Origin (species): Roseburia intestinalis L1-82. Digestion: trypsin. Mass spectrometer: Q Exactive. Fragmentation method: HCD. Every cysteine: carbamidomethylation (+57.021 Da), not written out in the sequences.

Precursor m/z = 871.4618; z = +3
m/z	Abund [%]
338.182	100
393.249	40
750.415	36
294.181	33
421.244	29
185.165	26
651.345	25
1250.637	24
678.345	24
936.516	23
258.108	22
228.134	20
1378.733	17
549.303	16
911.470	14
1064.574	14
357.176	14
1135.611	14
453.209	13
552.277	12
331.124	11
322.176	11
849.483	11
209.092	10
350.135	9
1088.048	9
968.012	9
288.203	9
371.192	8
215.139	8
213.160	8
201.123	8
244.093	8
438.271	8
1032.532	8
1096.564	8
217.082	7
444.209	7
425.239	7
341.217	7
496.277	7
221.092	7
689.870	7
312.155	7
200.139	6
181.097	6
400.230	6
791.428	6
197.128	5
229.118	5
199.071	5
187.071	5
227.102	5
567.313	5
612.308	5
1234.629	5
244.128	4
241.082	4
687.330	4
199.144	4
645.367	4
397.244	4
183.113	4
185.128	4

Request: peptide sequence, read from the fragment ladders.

A precursor at m/z 871.4618 with charge 3+ means a neutral mass of 2611.364 Da.

The y-ion series, read from the C-terminus, with a start of 19.018 (water plus a proton):
y2 338.182: +319.164 = possibly R + Y (order not shown)
y3 453.209: +115.027 = D
y4 552.277: +99.068 = V
y5 651.345: +99.068 = V
y6 750.415: +99.070 = V
y7 849.483: +99.068 = V
y8 936.516: +87.033 = S
y9 1064.574: +128.058 = Q
y10 1135.611: +71.037 = A
y11 1250.637: +115.026 = D
y12 1378.733: +128.096 = K
Delta (MH+ - last y): 1233.64 = residues left unassigned

b ions in order from the N-terminus, measured from a proton (1.007):
b2 209.092: +208.085 = possibly A + H (order not shown)
b3 322.176: +113.084 = L/I
b4 421.244: +99.068 = V
b5 549.303: +128.059 = Q
b6 678.345: +129.042 = E
b7 791.428: +113.083 = L/I
b(n) 1234.629: +443.201 = residues left unassigned

That gives <208.085>LVQEL<443.201>KDAQSVVVVD<319.164>; these steps do not settle the rest. L = Leu or Ile.

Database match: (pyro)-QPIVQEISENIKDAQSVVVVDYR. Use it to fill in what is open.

(pyro)-QP weighs 208.085, for the gap of 208.085.
SENI weighs 443.202, for the gap of 443.201.
YR weighs 319.164, for the gap of 319.164.
Calculated mass 2611.349 Da; observed 2611.364 Da.

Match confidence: 0.99
Ion assignments: 338.182: y2, 453.209: y3, 552.277: y4, 651.345: y5, 750.415: y6, 849.483: y7, 936.516: y8, 1064.574: y9, 1135.611: y10, 1250.637: y11, 1378.733: y12, 689.870: y12²⁺, 911.470: y16²⁺, 968.012: y17²⁺, 1032.532: y18²⁺, 1096.564: y19²⁺, 209.092: b2, 322.176: b3, 421.244: b4, 549.303: b5, 678.345: b6, 791.428: b7, 1234.629: b11, 1088.048: y19-NH3²⁺, 181.097: a2, 294.181: a3, 393.249: a4, 183.113: internal IS-H2O, 185.165: internal IV-CO, 187.071: internal DA, 199.071: internal SE-H2O, 199.144: internal VV, 200.139: internal VQ-CO, 201.123: internal IS, 213.160: internal IV, 217.082: internal SE, 228.134: internal VQ, 244.093: internal EN, 244.128: internal KD, 258.108: internal QE, 331.124: internal SEN, 341.217: internal IVQ, 357.176: internal VQE, 371.192: internal QEI, 438.271: internal PIVQ, 444.209: internal ISEN, 567.313: internal PIVQE